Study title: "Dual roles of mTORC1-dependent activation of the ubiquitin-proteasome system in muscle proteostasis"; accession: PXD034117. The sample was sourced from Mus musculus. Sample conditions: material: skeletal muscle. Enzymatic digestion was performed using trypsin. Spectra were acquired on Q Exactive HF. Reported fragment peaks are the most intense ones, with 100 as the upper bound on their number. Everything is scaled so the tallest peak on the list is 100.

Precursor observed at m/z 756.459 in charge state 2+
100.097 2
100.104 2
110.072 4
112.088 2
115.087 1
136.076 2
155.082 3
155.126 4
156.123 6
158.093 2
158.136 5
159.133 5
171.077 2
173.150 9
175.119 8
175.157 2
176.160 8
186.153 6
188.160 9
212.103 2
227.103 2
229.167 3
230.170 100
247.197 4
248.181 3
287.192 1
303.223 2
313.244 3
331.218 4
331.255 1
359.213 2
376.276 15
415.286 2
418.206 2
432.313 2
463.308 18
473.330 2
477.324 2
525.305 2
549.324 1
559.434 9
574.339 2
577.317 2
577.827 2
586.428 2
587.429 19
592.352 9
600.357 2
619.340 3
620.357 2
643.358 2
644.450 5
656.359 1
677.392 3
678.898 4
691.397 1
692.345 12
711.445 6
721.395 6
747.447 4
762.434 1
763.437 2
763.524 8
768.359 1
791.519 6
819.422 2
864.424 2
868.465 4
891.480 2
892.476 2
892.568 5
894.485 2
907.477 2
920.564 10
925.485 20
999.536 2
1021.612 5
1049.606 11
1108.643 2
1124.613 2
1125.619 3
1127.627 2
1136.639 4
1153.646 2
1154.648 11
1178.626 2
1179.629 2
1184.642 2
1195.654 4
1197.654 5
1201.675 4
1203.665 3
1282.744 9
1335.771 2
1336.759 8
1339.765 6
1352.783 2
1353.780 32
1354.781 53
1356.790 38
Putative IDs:
1) (+229.16)-K(+229.16)GFEESK(+229.16) (99%)
Chemical formula: C60[13C]12H117N12[15N]3O19; Calculated mass: 1510.8964 Da; Intensity explained: 42%; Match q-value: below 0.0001; Protein: Nebulin-related-anchoring protein (Nrap, Q80XB4); Organism: Mus musculus; Precursor neutral mass: 1510.903 Da; Residues whose order the peaks leave open: none
Annotated peaks:
y(1) 376.276
y(2) 463.308
y(3) 592.352
y(4) 721.395
y(5) 868.465
y(6) 925.485
b(1) 587.429
b(2) 644.450
b(3) 791.519
b(4) 920.564
b(5) 1049.606
b(5)++ 525.305
b(6) 1136.639
y(3)-H2O 574.339
y(6)-H2O 907.477
a(1) 559.434
a(3) 763.524
a(4) 892.568
a(5) 1021.612
a(6) 1108.643
parent-H2O++ 747.447
cleaved tag 230.170